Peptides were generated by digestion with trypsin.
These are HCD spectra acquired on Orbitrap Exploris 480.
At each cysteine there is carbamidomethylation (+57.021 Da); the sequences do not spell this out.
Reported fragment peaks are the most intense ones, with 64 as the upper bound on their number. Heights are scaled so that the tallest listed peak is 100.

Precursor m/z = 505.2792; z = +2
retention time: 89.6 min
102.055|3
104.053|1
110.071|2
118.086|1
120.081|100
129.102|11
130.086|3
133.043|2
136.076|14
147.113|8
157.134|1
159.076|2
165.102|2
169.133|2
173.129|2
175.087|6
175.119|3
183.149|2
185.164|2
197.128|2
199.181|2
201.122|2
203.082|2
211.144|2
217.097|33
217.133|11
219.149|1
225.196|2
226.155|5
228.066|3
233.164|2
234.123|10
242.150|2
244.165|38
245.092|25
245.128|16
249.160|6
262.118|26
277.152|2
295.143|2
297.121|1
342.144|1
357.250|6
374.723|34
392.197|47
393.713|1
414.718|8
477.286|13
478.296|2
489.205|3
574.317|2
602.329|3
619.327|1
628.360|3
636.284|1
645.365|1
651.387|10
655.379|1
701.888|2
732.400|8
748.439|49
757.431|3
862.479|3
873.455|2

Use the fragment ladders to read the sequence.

The precursor has m/z 505.2792 and charge 2+, which gives a neutral mass of 1008.544 Da.

y ladder from the C-terminus, baseline water + proton = 19.018:
y1 147.113: +128.095 = K
y2 244.165: +97.052 = P
y3 357.250: +113.085 = L/I
y5 651.387: +294.137 = possibly F + F
y6 748.439: +97.052 = P
y7 862.479: +114.040 = N
Delta mass, final y ion to intact peptide (MH+): 147.07 = F

Together the steps give FNP[gap 294.137]LPK, with each open stretch written as its mass. Any L could be I.

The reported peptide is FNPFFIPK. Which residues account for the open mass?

FF weighs 294.137, for the gap of 294.137.
The whole peptide comes to 1008.543 Da, against 1008.544 measured.

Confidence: almost certain
Marked peaks: immonium F 120.081, y1-H2O 129.102, y1-NH3 130.086, y1 147.113, IP-CO internal 183.149, IP internal 211.144, PF-CO internal 217.133, y2-H2O 226.155, a2 234.123, y2 244.165, b2-NH3 245.092, PF internal 245.128, b2 262.118, FF internal 295.143, b3-NH3 342.144, y3 357.250, y6(2+) 374.723, PFF internal 392.197, PFFIP internal 602.329, b5-NH3 636.284, y5 651.387, y6 748.439, y7 862.479